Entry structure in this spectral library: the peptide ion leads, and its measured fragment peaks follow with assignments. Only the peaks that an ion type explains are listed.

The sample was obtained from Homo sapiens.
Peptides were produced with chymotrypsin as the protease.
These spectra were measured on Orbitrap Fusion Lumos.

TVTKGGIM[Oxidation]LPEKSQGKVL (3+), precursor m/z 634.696
- 101.071 | 9 Imm-Q
- 102.055 | 8 Imm-E
- 132.102 | 12 y1+
- 173.129 | 100 a2+
- 186.124 | 12 int. KG
- 201.124 | 52 b2+
- 230.152 | 26 int. TK
- 231.171 | 30 y2+
- 302.171 | 8 b3+
- 402.718 | 18 b8++
- 567.993 | 14 y16+++
- 568.326 | 18 y16+++ isotope
- 614.354 | 7 y6-NH3+
- 657.391 | 11 b7+
- 671.364 | 13 b13-NH3++
- 728.401 | 8 y14-NH3++
- 736.908 | 35 y14++
- 772.426 | 10 b15++
- 786.430 | 17 b8-H2O+
- 800.964 | 18 y15++
- 804.431 | 24 b8+
- 836.462 | 39 b16++
- 851.490 | 29 y16++
- 917.519 | 10 b9+
- 967.559 | 8 y9-H2O+
- 968.553 | 8 y9-NH3+
- 985.566 | 35 y9+
Match probability: 99%

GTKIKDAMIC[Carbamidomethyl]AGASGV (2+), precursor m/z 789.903
- 118.086 | 27 y1+
- 129.066 | 20 int. AG
- 133.043 | 26 Imm-C(cam)
- 145.060 | 33 int. SG
- 159.076 | 31 b2+
- 175.107 | 48 y2+
- 198.086 | 14 int. GAS-H2O
- 204.080 | 24 int. C[Carbamidomethyl]A-CO
- 216.097 | 29 int. GAS
- 232.075 | 47 int. C[Carbamidomethyl]A
- 244.130 | 21 y3-H2O+
- 262.140 | 75 y3+
- 269.161 | 13 b3-H2O+
- 273.119 | 13 int. GASG
- 287.137 | 17 int. AGAS
- 287.171 | 25 b3+
- 289.096 | 63 int. C[Carbamidomethyl]AG
- 333.176 | 16 y4+
- 360.135 | 49 int. C[Carbamidomethyl]AGA
- 372.186 | 23 y5-H2O+
- 382.248 | 20 b4-H2O+
- 390.201 | 13 y5+
- 400.254 | 55 b4+
- 461.238 | 16 y6+
- 559.791 | 15 b10++
- 621.261 | 21 y7+
- 623.813 | 25 b12++
- 659.336 | 23 b13++
- 693.847 | 17 b14-H2O++
- 702.860 | 15 b14++
- 714.412 | 21 b7+
- 780.887 | 33 p-H2O++
- 827.438 | 15 b8-H2O+
- 845.454 | 41 b8+
- 918.423 | 26 y10-H2O+
- 958.545 | 100 b9+
- 1118.559 | 39 b10+
- 1189.608 | 38 b11+
- 1246.627 | 30 b12+
- 1317.655 | 34 b13+
Match probability: 99%

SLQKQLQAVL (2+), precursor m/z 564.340
- 101.071 | 53 Imm-Q
- 132.102 | 28 y1+
- 173.129 | 100 a2+
- 201.124 | 66 b2+
- 231.171 | 46 y2+
- 329.182 | 16 b3+
- 349.711 | 13 b6++
- 405.231 | 14 b7-NH3++
- 413.744 | 37 b7++
- 440.751 | 19 b8-NH3++
- 449.263 | 33 b8++
- 585.337 | 24 b5+
- 698.416 | 42 b6+
- 826.483 | 30 b7+
- 879.502 | 12 b8-H2O+
- 880.494 | 28 b8-NH3+
- 897.517 | 93 b8+
Match probability: 99%

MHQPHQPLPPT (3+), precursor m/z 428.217
- 101.071 | 13 Imm-Q
- 104.053 | 10 Imm-M
- 110.072 | 24 Imm-H
- 199.107 | 18 y2-H2O+
- 217.119 | 51 y2+
- 269.107 | 45 b2+
- 296.161 | 55 y3-H2O+
- 314.172 | 27 y3+
- 363.178 | 24 int. HQP
- 380.172 | 100 b6++
- 397.166 | 18 b3+
- 485.242 | 50 b8++
- 573.315 | 11 int. PHQPL
- 631.274 | 13 b5+
- 759.337 | 21 b6+
Match probability: 99%

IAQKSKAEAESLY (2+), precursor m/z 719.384
- 101.071 | 48 Imm-Q
- 136.076 | 20 Imm-Y
- 157.134 | 61 a2+
- 173.093 | 32 int. AE-CO
- 173.129 | 52 int. SL-CO
- 182.082 | 67 y1+
- 185.129 | 79 b2+
- 200.104 | 21 int. AQ
- 201.088 | 34 int. AE
- 201.123 | 51 int. SL
- 257.161 | 20 int. QK
- 295.167 | 57 y2+
- 313.188 | 47 b3+
- 528.312 | 20 b5+
- 528.790 | 27 b10++
- 563.300 | 70 y10++
- 572.304 | 100 b11++
- 619.846 | 33 b12-H2O++
- 628.846 | 46 b12++
- 662.849 | 17 y12++
- 710.868 | 18 p-NH3++
- 727.443 | 19 b7+
- 856.484 | 30 b8+
- 927.531 | 35 b9+
- 997.483 | 32 y9+
- 1056.574 | 51 b10+
- 1125.588 | 71 y10+
- 1143.611 | 74 b11+
- 1253.635 | 15 y11+
Match probability: 99%